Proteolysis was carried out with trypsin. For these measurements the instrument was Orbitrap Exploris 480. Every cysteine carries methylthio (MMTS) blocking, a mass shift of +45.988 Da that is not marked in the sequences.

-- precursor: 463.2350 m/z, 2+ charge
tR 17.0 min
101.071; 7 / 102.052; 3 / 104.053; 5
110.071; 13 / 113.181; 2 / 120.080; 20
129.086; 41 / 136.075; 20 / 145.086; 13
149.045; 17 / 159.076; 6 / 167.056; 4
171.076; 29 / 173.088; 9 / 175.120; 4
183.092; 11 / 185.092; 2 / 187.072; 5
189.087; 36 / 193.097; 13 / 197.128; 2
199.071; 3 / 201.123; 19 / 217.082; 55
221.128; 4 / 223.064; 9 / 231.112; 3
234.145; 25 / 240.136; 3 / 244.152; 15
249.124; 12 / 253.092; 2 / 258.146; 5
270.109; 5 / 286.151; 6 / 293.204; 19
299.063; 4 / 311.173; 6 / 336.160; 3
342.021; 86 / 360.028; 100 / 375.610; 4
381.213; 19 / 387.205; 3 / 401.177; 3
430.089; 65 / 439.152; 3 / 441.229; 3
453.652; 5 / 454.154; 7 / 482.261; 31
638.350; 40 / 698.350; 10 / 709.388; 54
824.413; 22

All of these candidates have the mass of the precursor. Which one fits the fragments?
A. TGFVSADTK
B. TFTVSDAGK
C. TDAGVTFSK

Choice C, TDAGVTFSK.

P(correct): 0.99
Matched peaks: 234.145 is y2 | 381.213 is y3 | 482.261 is y4 | 638.350 is y6 | 709.388 is y7 | 824.413 is y8 | 217.082 is b2 | 199.071 is b2-H2O | 270.109 is b3-H2O | 189.087 is a2 | 240.136 is internal GVT-H2O | 258.146 is internal GVT | 120.080 is imm. F